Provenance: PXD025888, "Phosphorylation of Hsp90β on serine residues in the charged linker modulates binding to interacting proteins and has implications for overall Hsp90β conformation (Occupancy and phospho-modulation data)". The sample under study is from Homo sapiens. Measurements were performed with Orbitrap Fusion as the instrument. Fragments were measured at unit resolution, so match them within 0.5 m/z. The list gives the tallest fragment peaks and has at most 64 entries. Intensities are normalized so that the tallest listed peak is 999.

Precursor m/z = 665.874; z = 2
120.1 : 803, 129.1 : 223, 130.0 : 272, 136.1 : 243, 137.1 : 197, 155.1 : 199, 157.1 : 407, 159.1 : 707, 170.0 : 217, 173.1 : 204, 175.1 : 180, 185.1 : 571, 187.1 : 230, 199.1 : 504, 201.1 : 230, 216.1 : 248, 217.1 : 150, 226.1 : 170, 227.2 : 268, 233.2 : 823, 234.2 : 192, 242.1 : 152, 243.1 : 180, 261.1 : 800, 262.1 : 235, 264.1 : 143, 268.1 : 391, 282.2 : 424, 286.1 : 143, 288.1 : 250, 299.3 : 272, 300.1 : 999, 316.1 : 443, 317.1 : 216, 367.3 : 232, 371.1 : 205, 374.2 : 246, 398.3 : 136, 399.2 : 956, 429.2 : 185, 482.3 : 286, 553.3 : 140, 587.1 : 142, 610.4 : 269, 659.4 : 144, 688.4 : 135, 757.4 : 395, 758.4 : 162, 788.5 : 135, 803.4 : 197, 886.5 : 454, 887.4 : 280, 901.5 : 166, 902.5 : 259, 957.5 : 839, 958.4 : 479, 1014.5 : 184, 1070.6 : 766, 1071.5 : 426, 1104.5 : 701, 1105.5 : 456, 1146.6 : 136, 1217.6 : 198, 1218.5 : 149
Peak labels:
120.1 → immonium F
185.1 → y1
233.2 → a2
243.1 → b2-H2O
261.1 → b2
264.1 → y2-H2O
282.2 → y2
374.2 → b3
482.3 → y4
610.4 → y5
757.4 → y6
758.4 → y6 isotope
886.5 → y7
887.4 → y7 isotope
957.5 → y8
958.4 → y8 isotope
1070.6 → y9
1071.5 → y9 isotope
1146.6 → b10
1217.6 → y10
1218.5 → y10 isotope
Best hit: LFLAEFQSIPR(+10.01)
Confidence: almost certain
Could also be: nothing close
Mods: a heavy SILAC label on R11; Calculated monoisotopic mass: 1329.7320 Da; Bonds covered: 9 of 10; Source protein: Receptor-type tyrosine-protein phosphatase C (PTPRC, P08575); Residues: 652-662; Protein's organism: Homo sapiens